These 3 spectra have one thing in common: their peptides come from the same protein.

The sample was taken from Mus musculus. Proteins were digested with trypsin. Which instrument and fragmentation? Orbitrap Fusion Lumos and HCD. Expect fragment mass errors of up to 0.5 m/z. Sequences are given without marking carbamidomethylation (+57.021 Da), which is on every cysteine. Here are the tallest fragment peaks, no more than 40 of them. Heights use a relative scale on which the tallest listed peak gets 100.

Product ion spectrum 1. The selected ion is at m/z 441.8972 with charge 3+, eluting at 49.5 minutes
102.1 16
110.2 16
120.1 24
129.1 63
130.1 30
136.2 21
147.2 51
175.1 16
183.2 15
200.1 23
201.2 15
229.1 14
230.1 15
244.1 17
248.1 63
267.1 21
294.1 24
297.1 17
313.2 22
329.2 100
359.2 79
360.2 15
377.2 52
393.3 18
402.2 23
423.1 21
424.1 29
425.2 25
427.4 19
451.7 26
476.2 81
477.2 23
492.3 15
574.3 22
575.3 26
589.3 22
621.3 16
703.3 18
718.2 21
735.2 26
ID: AKEYENLVETK
Match probability: 0.99
Annotated peaks: 329.2 b3 | 476.2 y4 | 359.2 b6-18^2 or y3-18 | 129.1 y1-18 | 248.1 y2 | 377.2 y3 | 147.2 y1 | 735.2 b6 | 477.2 y4 iso1 | 200.1 b2 | 589.3 y5 or b10^2 | 136.2 imm Y | 703.3 y6 | 621.3 b5 | 230.1 y2-18 | 492.3 b4

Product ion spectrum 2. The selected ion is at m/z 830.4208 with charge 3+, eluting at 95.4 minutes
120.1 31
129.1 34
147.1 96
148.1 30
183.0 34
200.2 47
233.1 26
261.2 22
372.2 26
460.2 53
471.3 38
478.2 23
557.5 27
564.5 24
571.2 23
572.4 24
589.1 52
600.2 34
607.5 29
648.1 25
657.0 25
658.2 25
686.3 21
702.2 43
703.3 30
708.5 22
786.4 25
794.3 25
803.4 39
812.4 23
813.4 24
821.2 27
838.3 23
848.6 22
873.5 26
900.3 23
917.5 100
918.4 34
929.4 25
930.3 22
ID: AQEEEAKVNEIAFINTLEAQNK
Match probability: 0.99
Annotated peaks: 917.5 y8 | 147.1 y1 | 460.2 y4 | 589.1 y5 | 200.2 b2 | 702.2 y6 | 803.4 y7 | 129.1 y1-18 | 918.4 y8 iso1 | 183.0 b2-17 | 120.1 imm F | 372.2 y3-17 | 658.2 b6 | 657.0 b12^2 | 786.4 b7 or y7-17 | 900.3 y8-17 | 571.2 y5-18 | 261.2 y2

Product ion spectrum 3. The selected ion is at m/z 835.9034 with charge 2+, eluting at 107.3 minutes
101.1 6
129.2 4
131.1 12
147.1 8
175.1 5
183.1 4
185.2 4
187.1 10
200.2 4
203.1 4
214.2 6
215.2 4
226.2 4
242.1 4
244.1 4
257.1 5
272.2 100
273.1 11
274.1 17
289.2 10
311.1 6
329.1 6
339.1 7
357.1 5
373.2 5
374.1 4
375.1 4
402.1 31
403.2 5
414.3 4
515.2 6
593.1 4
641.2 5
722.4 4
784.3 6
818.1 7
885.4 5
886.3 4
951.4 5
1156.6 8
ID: LCQLPFQYFSDPR
Match probability: 0.99
Annotated peaks: 272.2 y2 | 402.1 b3 | 274.1 b2 | 1156.6 y9 | 515.2 b4 | 784.3 y6 | 403.2 b3 iso1 | 175.1 y1 | 257.1 b2-17

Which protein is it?
S phase cyclin A-associated protein in the ER (Scaper, F8VQ70).

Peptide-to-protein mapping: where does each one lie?
AQEEEAKVNEIAFINTLEAQNK (615-636), AKEYENLVETK (882-892), LCQLPFQYFSDPR (1298-1310).

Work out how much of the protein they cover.
Coverage: 46 of 1398 residues, 3%.